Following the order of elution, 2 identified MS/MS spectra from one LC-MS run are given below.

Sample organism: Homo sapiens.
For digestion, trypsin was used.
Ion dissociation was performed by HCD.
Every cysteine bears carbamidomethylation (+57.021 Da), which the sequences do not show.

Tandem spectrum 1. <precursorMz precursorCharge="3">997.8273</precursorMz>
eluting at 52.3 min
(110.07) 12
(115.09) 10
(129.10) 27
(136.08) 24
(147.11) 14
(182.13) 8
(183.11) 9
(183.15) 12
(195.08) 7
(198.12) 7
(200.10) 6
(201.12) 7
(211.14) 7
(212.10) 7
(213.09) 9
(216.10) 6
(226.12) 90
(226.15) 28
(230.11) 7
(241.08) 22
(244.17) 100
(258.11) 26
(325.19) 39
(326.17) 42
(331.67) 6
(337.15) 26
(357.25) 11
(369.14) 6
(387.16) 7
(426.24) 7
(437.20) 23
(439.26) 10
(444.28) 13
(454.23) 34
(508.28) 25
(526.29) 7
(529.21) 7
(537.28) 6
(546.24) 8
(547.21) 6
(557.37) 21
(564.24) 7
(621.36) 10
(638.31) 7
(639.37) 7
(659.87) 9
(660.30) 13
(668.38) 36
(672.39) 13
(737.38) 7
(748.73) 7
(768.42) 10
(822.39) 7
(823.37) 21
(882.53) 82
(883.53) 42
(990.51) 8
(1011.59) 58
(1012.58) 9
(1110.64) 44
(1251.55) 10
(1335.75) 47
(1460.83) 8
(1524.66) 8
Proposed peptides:
- NTQGYLYTAEGAQEEPQVEPLDLSLPK at M+1 | 90%
Peak identities:
mz,ion
147.11,y1 +K
244.17,y2 +P
357.25,y3 +L
444.28,y4 +S
557.37,y5 +L
672.39,y6 +D
882.53,y8 +PL
1011.59,y9 +E
1110.64,y10 +V
1335.75,y12 +PQ
668.38,y12^2
216.10,b2 +NT
564.24,b5 +QGY
129.10,y1-H2O
226.15,y2-H2O
659.87,y12-NH3^2
546.24,b5-H2O
547.21,b5-NH3
660.30,b6-NH3
822.39,b7-H2O
823.37,b7-NH3
1251.55,b12-H2O
183.11,internal LS-H2O
183.15,internal PL-CO
198.12,internal PQ-CO
200.10,internal AQ
201.12,internal LS
211.14,internal PL
212.10,internal TQ-H2O
226.12,internal PQ
230.11,internal TQ
258.11,internal QE
325.19,internal PQV
326.17,internal VEP
439.26,internal VEPL
454.23,internal EPQV
526.29,internal PLDLS
136.08,Y immonium

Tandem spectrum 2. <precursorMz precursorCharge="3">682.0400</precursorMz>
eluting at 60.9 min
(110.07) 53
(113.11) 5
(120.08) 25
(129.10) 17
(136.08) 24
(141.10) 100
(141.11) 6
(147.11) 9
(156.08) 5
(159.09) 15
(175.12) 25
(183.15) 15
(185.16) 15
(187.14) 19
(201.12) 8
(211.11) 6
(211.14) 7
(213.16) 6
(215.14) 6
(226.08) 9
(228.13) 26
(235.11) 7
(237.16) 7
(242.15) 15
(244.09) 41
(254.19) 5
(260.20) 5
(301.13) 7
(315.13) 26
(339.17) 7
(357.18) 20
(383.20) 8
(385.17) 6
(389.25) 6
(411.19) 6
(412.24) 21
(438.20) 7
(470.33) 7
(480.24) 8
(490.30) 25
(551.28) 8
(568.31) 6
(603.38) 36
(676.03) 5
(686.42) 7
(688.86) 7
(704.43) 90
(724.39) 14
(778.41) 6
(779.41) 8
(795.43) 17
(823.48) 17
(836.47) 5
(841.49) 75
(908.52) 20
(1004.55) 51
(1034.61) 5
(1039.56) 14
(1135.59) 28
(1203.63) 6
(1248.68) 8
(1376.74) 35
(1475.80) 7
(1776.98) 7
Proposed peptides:
- [Acetyl]-VLNEAVGALMYHTITLTR | 90%
Peak identities:
mz,ion
175.12,y1 +R
389.25,y3 +LT
490.30,y4 +T
603.38,y5 +I
704.43,y6 +T
841.49,y7 +H
1004.55,y8 +Y
1135.59,y9 +M
1248.68,y10 +L
1376.74,y12 +GA
688.86,y12^2
1475.80,y13 +V
686.42,y6-H2O
823.48,y7-H2O
412.24,y7-H2O^2
237.16,b2-H2O
480.24,b4-H2O
551.28,b5-H2O
778.41,b8-H2O
676.03,precursor-H2O^3
187.14,internal TI-CO
215.14,internal TI
226.08,internal NE-H2O
228.13,internal LN
242.15,internal GAL
244.09,internal NE
301.13,internal YH
315.13,internal NEA
339.17,internal LNE-H2O
357.18,internal LNE
110.07,H immonium
136.08,Y immonium